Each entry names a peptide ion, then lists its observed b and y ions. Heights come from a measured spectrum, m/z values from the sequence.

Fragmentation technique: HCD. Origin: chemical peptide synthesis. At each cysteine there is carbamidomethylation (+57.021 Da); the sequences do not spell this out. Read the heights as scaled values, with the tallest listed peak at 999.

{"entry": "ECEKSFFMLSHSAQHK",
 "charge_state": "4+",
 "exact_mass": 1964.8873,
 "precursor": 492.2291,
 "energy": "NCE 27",
 "mass": [147.113,284.172,290.081,303.163,346.843,354.183,391.163,395.866,397.699,444.889,454.241,473.899,483.267,516.598,519.761,559.612,570.299,593.295,607.268,612.956,666.830,707.358,710.346,781.319,794.390,907.474],
 "h": [140,70,20,10,40,100,10,130,210,20,569,10,50,60,999,110,130,739,20,110,70,60,80,10,100,50],
 "label": ["y1","y2","b2","y8^3","y9^3","y6^2","b6^2","y10^3","y7^2","y11^3","y8^2","y12^3","y4","y13^3","y9^2","y14^3","y5","y10^2","b15^3","y15^3","y11^2","y6","y12^2","b6","y7","y8"]}

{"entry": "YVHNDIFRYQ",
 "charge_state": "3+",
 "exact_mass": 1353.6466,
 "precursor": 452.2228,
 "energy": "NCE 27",
 "mass": [147.076,257.624,263.139,307.158,310.140,315.138,400.198,466.241,514.241,523.264,546.765,596.299,604.796,613.309,629.268,726.393,742.352,841.420,955.463],
 "h": [40,10,20,30,50,300,80,150,30,70,100,160,20,999,440,50,40,20,40],
 "label": ["y1","b4^2","b2","y4^2","y2","b5^2","b3","y3","b4","b8^2","y8^2","y9^2","b9^2","y4","b5","y5","b6","y6","y7"]}

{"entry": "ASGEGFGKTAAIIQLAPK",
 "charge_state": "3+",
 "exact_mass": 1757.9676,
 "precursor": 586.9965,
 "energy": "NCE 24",
 "mass": [147.113,159.076,244.166,278.676,315.203,335.218,345.140,391.760,402.162,418.201,427.279,428.287,453.719,462.797,489.238,545.780,549.230,556.345,577.369,602.322,605.880,666.351,669.429,679.414,707.924,722.893,734.347,758.412,772.446,782.513,800.956,835.394,844.473,853.551,906.432,924.588,977.469,1025.635,1090.553,1203.637],
 "h": [30,200,310,20,150,150,120,120,20,30,40,120,110,10,160,160,60,350,20,70,170,140,639,130,659,100,40,80,150,250,999,40,280,210,120,40,290,30,140,20],
 "label": ["y1","b2","y2","y5^2","y3","y6^2","b4","y7^2","b5","b9^2","y8^2","y4","b10^2","y9^2","b11^2","b12^2","b6","y5","y11^2","b13^2","y12^2","b14^2","y6","y13^2","y14^2","b15^2","b8","b16^2","y15^2","y7","y16^2","b9","y17^2","y8","b10","y9","b11","y10","b12","b13"]}

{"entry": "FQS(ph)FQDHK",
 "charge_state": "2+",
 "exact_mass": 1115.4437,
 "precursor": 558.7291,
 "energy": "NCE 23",
 "mass": [147.113,276.134,284.172,399.199,421.166,443.133,485.195,527.257,674.326,718.260,833.287,841.324,970.345],
 "h": [140,949,729,180,80,170,190,200,270,100,340,999,130],
 "label": ["y1","b2","y2","y3","y6^2","b3","y7^2","y4","y5","b5","b6","y6","b7"]}

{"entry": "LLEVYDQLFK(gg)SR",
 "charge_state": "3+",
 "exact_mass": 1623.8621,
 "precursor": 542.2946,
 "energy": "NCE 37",
 "mass": [175.119,227.175,262.151,326.182,356.218,455.286,504.289,651.357,764.441,892.500,1007.527,1170.590,1269.659],
 "h": [120,250,230,30,150,50,470,999,390,210,320,250,40],
 "label": ["y1","b2","y2","y4^2","b3","b4","y3","y4","y5","y6","y7","y8","y9"]}

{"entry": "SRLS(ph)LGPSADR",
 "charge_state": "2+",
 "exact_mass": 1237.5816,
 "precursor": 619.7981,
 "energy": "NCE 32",
 "mass": [175.119,244.140,290.146,357.224,361.183,448.215,545.268,602.289,694.328,715.373,878.413,995.456,1064.477],
 "h": [999,210,50,110,50,40,230,579,80,360,80,50,110],
 "label": ["y1","b2","y2","b3","y3","y4","y5","y6","b6","y7","b8","y9","b10"]}

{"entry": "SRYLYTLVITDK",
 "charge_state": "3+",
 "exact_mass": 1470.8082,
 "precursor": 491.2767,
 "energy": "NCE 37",
 "mass": [147.113,244.140,262.140,288.174,363.187,392.703,407.204,476.271,520.288,575.340,683.351,688.424,784.399,789.472,897.483,996.551],
 "h": [370,170,549,20,999,20,250,599,609,470,430,170,360,70,180,30],
 "label": ["y1","b2","y2","y5^2","y3","b6^2","b3","y4","b4","y5","b5","y6","b6","y7","b7","b8"]}

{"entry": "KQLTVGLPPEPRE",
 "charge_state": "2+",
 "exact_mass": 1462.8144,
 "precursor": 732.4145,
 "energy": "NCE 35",
 "mass": [148.060,257.161,304.162,362.685,370.245,401.214,471.293,530.257,570.361,668.367,724.362,740.466,837.446,894.468,993.536,1063.615,1094.584,1207.668,1335.727],
 "h": [50,110,10,30,110,639,50,30,50,20,999,110,90,589,270,20,370,320,70],
 "label": ["y1","b2","y2","y6^2","b3","y3","b4","y4","b5","y12^2","y6","b7","y7","y8","y9","b10","y10","y11","y12"]}

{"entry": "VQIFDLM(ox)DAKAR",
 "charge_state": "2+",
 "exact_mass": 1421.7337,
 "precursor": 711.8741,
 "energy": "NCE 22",
 "mass": [228.134,341.218,598.311,935.461,1082.530,1195.614],
 "h": [999,333,999,333,666,666],
 "label": ["b2","b3","y10^2","y8","y9","y10"]}

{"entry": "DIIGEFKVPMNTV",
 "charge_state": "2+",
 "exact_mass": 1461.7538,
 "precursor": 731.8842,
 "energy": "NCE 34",
 "mass": [118.086,219.134,229.118,333.177,342.202,399.224,464.217,500.279,528.266,561.270,660.339,673.345,788.433,803.430,902.498,935.502,999.551,1064.544,1121.566,1130.591,1234.650,1244.634],
 "h": [50,350,999,100,183,117,17,67,133,849,100,17,67,33,300,100,17,17,150,33,33,17],
 "label": ["y1","y2","b2","y3","b3","b4","y4","b9^2","b5","y5","y6","b12^2","y7","b7","b8","y8","b9","y9","y10","b10","y11","b11"]}

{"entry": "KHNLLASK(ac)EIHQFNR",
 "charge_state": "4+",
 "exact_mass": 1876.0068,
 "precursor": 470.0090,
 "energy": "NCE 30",
 "mass": [175.119,247.148,266.161,289.162,303.690,339.208,351.178,380.204,400.876,407.720,424.555,436.230,472.241,493.288,557.294,564.289,600.810,636.328,677.409,692.870,701.348,814.432,943.474,1113.580],
 "h": [60,120,70,70,100,40,100,130,80,70,30,170,70,270,330,320,779,999,30,120,410,180,180,20],
 "label": ["y1","b4^2","b2","y2","b5^2","b6^2","y5^2","b3","y9^3","y6^2","y10^3","y3","y7^2","b4","y8^2","y4","y9^2","y10^2","b6","y11^2","y5","y6","y7","y8"]}

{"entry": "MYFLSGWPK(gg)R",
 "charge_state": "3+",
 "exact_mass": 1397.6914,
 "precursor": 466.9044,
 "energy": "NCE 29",
 "mass": [175.119,257.658,295.111,350.698,417.257,442.180,514.310,555.264,699.317,700.389,757.410,844.442,957.526],
 "h": [120,260,130,20,60,100,999,10,20,50,100,280,60],
 "label": ["y1","y3^2","b2","y4^2","y2","b3","y3","b4","b6","y4","y5","y6","y7"]}

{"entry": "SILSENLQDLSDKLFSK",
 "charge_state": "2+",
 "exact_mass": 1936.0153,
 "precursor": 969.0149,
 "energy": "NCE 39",
 "mass": [147.113,201.123,234.145,314.207,381.213,401.239,494.297,622.392,644.325,737.419,824.451,937.535,1052.562,1180.621,1293.705,1407.748,1623.822],
 "h": [140,999,350,150,250,60,180,240,40,100,160,130,150,50,70,40,60],
 "label": ["y1","b2","y2","b3","y3","b4","y4","y5","b6","y6","y7","y8","y9","y10","y11","y12","y14"]}